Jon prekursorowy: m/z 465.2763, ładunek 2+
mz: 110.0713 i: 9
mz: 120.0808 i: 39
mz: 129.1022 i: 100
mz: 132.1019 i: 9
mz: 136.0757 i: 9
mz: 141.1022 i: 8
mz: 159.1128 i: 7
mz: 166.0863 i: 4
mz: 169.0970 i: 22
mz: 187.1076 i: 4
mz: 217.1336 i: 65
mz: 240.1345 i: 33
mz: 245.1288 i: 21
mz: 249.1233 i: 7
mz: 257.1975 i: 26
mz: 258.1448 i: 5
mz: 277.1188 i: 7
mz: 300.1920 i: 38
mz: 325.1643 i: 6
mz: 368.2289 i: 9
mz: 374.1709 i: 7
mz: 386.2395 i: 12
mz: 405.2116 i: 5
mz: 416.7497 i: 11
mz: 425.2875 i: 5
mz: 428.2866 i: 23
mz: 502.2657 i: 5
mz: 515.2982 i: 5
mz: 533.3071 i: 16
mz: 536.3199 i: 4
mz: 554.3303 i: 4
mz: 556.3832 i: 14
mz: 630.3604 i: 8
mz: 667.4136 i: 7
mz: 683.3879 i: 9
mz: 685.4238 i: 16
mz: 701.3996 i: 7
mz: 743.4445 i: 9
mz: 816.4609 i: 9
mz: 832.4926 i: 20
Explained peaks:
mz,ion
217.1336,a2
120.0808,imm(F)
300.1920,y3
240.1345,EK-H2O internal
257.1975,KK internal
428.2866,y4
169.0970,PA internal
245.1288,b2
832.4926,y7
533.3071,FEKK internal
685.4238,y6
556.3832,y5
386.2395,EKK internal
416.7497,y7^2
368.2289,EKK-H2O internal
132.1019,y1
630.3604,b5
141.1022,PA-CO internal
374.1709,b3
667.4136,y6-H2O
277.1188,FE internal
249.1233,FE-CO internal
405.2116,FEK internal
425.2875,KKPA internal
502.2657,b4
258.1448,EK internal
Ranked matches:
- PFEKKPAL 99%
Mods: none
Formula: C45H72N10O11
Error: -0.2 ppm
Explained intensity: 70%
Bonds covered: 6 of 7
Protein match: Cell division cycle 5-like protein (CDC5L, Q99459)
Residues: 215-222
Species: Homo sapiens
Neutral mass: 928.538 Da
Residues whose order the peaks leave open: P6-A7

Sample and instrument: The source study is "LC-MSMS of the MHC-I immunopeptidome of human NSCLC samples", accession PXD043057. The sample was taken from Homo sapiens. Sample details: material: lung tumor tissue; clinical group: non-small cell lung carcinoma; extract: MHC class I immunoprecipitation (W6/32), eluted peptides. A protease was not used on the sample before the peptides were measured. The measurements were made on orbitrap.